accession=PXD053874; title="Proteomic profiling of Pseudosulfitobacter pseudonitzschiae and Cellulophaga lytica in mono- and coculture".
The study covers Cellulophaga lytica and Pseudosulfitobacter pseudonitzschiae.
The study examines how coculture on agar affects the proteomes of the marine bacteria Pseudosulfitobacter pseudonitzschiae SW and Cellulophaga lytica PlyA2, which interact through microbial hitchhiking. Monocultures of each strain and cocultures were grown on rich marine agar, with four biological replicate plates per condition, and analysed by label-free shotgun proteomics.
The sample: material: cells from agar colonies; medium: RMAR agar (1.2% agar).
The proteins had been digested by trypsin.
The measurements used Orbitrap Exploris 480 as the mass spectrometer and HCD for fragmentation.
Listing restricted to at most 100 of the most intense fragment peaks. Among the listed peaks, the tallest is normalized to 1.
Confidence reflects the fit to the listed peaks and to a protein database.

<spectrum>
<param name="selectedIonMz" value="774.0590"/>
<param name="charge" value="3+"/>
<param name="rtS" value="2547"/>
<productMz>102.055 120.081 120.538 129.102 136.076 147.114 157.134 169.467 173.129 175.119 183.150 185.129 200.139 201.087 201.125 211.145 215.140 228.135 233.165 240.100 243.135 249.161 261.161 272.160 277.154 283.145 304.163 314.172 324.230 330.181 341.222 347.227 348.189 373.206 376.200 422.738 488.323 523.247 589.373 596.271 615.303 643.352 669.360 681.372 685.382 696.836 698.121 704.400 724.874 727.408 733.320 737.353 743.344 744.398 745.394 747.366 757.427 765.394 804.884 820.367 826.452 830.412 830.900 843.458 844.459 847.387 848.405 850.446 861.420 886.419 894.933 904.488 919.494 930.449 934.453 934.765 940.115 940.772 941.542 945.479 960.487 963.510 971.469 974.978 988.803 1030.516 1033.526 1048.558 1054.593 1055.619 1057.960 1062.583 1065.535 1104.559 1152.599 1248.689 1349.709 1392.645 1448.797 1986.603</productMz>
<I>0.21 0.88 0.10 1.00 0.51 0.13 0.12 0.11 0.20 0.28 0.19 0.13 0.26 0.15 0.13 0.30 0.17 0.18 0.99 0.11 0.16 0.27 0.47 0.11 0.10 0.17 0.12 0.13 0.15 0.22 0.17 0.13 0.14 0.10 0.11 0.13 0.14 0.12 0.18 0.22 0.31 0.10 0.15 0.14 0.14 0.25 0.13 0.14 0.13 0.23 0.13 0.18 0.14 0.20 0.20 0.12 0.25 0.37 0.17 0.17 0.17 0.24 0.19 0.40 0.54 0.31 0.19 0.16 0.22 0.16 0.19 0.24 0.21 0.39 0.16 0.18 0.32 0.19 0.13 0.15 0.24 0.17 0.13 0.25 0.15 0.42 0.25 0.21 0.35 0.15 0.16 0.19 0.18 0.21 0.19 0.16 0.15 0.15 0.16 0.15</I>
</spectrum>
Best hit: LFSLAELTDEQLLNHYEER
ID confidence: 99%
Runners-up: none in contention
Modifications: none
Theoretical neutral mass: 2319.1383 Da
Precursor mass error: +7.3 ppm
Intensity explained: 29%
Cleavages seen: 10 of 18
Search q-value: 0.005
Protein match: DUF1835 domain-containing protein (Celly_2925, F0RC78)
Residues: 130-148
Taxon: Cellulophaga lytica
Stretches of unproven order: L1-F2, L7-L13, Y16-E17
Fragment matches:
- y1, 175.119
- y2, 304.163
- y4, 596.271
- y5, 733.320
- y6, 847.387
- y13^2+, 830.412
- y14^2+, 894.933
- y15^2+, 930.449
- y17^2+, 1030.516
- b2, 261.161
- b3, 348.189
- y14-17^2+, 886.419
- b3-18, 330.181
- b6-18, 643.352
- a2, 233.165
- internal SLA, 272.160
- internal LAE, 314.172
- internal LLN, 341.222
- imm E, 102.055
- imm F, 120.081
- imm Y, 136.076